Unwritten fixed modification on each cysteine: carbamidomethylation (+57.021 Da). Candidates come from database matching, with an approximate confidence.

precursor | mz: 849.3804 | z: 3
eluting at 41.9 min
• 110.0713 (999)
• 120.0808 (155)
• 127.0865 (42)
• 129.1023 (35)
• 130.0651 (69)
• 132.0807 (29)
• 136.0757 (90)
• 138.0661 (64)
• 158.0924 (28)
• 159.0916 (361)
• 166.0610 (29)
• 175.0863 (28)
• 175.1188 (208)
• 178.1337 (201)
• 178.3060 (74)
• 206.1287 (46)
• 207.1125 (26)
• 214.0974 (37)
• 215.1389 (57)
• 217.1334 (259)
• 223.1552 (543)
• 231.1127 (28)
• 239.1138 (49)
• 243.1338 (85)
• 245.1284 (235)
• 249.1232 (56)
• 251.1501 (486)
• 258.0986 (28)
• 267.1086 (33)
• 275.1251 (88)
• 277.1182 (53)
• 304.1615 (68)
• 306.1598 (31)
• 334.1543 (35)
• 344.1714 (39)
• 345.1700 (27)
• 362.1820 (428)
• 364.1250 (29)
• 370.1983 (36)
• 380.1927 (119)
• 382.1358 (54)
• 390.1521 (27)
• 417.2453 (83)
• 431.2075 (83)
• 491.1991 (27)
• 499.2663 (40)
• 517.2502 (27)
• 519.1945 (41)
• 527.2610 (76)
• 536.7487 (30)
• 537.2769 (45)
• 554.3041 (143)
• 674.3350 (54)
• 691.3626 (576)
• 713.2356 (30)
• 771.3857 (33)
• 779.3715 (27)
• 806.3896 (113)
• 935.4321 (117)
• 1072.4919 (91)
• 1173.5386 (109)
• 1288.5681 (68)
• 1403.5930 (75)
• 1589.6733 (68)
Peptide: HLEFPFWWDDTHEDHHIER (99%)
Molecular formula: C118H152N32O33 | Precursor mass error: -0.2 ppm | Explained intensity: 86% | Bond coverage: 16 of 18 | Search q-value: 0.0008 | Organism: Scylla paramamosain | Observed mass: 2545.119 Da | Termini: one end was not made by the enzyme
Ions assigned: 110.07 [immonium H] | 120.08 [immonium F] | 158.09 [y1-NH3] | 159.09 [immonium W] | 175.12 [y1] | 215.14 [internal LE-CO] | 217.13 [internal FP-CO] | 223.16 [a2] | 239.11 [internal TH] | 243.13 [internal LE] | 245.13 [internal FP] | 249.12 [internal EF-CO] | 251.15 [b2] | 267.11 [internal HE] | 275.13 [internal HH] | 277.12 [internal EF] | 304.16 [y2] | 306.16 [internal FW-CO] | 334.15 [internal FW] | 362.18 [b3-H2O] | 364.13 [internal HED-H2O] | 380.19 [b3] | 382.14 [internal HED] | 390.15 [internal DHH] | 417.25 [y3] | 431.21 [internal PFW] | 499.27 [a4] | 517.25 [internal HHIE] | 519.19 [internal HEDH] | 527.26 [b4] | 536.75 [y8^2] | 537.28 [y4-NH3] | 554.30 [y4] | 674.34 [y5-NH3] | 691.36 [y5] | 771.39 [b6] | 806.39 [y6] | 935.43 [y7] | 1072.49 [y8] | 1173.54 [y9] | 1288.57 [y10] | 1403.59 [y11] | 1589.67 [y12]

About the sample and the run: Sampled organism(s): Scylla paramamosain. Protein cleavage by trypsin. Tandem mass spectra were obtained on Orbitrap Fusion Lumos by means of HCD fragmentation.